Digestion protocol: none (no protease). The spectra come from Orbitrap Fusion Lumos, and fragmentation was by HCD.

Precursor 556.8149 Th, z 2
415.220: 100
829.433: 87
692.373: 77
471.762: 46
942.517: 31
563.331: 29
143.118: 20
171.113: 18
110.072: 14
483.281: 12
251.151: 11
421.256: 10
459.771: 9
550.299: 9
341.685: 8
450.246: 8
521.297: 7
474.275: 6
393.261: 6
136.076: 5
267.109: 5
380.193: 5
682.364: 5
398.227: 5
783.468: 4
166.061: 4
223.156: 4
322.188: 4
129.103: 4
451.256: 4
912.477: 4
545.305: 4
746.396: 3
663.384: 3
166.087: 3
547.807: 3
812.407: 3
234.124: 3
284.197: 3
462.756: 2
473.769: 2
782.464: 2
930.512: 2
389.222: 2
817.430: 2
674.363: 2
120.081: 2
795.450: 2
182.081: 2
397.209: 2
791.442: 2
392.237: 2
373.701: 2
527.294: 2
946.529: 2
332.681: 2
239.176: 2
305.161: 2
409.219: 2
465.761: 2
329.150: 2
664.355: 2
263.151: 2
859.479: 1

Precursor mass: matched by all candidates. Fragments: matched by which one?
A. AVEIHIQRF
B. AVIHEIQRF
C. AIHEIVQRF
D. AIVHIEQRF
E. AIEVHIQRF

B
Matched ions (b and y): 12 for A, 17 for B, 7 for C, 12 for D and 9 for E.

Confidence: 99%
Fragment ions: 110.072 is imm. H, 120.081 is imm. F, 143.118 is a2, 166.087 is y1, 171.113 is b2, 223.156 is internal IH-CO, 251.151 is internal IH, 267.109 is internal HE, 284.197 is b3, 305.161 is y2-NH3, 322.188 is y2, 380.193 is internal IHE, 393.261 is a4, 415.220 is y6²⁺, 421.256 is b4, 450.246 is y3, 462.756 is y7-H2O²⁺, 465.761 is b8-NH3²⁺, 471.762 is y7²⁺, 474.275 is b8²⁺, 521.297 is y8²⁺, 527.294 is internal EIQR, 547.807 is precursor-H2O²⁺, 550.299 is b5, 563.331 is y4, 663.384 is b6, 674.363 is y5-H2O, 692.373 is y5, 791.442 is b7, 812.407 is y6-NH3, 829.433 is y6, 930.512 is b8-NH3, 942.517 is y7